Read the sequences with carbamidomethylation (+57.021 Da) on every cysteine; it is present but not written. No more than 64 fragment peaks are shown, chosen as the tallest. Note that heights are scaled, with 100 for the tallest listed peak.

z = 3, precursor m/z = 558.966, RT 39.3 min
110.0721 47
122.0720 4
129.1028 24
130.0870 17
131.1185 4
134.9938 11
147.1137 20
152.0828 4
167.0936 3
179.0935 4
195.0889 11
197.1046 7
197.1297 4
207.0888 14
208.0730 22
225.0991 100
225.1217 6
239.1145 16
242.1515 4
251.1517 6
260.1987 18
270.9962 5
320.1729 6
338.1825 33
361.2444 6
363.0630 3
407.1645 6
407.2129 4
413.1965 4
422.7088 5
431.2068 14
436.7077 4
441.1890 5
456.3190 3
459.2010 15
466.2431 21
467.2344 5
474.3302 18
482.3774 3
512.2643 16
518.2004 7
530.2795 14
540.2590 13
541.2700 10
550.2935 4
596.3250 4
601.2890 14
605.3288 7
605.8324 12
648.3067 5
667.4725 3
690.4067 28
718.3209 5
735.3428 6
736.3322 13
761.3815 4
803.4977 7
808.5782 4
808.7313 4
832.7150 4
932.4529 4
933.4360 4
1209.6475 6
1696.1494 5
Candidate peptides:
1) SHLQPGDHLTDITLK | confident, 99%
Chemical formula: C73H119N21O24; Share of listed intensity explained: 60%; Cleavages seen: 10 of 14; Organism: Homo sapiens; Measured neutral mass: 1673.876 Da
Assignments: 110.07 imm. H, 129.10 y1-H2O, 130.09 y1-NH3, 147.11 y1, 197.10 a2, 207.09 b2-H2O, 225.10 b2, 242.15 LQ internal, 251.15 HL internal, 260.20 y2, 320.17 b3-H2O, 338.18 b3, 361.24 y3, 436.71 b8(2+), 456.32 y4-H2O, 466.24 b4, 474.33 y4, 596.33 y11-H2O(2+), 601.29 b11(2+), 605.33 y11(2+), 690.41 y6, 718.32 b7-NH3, 735.34 b7, 803.50 y7, 1209.65 y11

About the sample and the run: Biological source: Homo sapiens. Precursor fragmentation: HCD.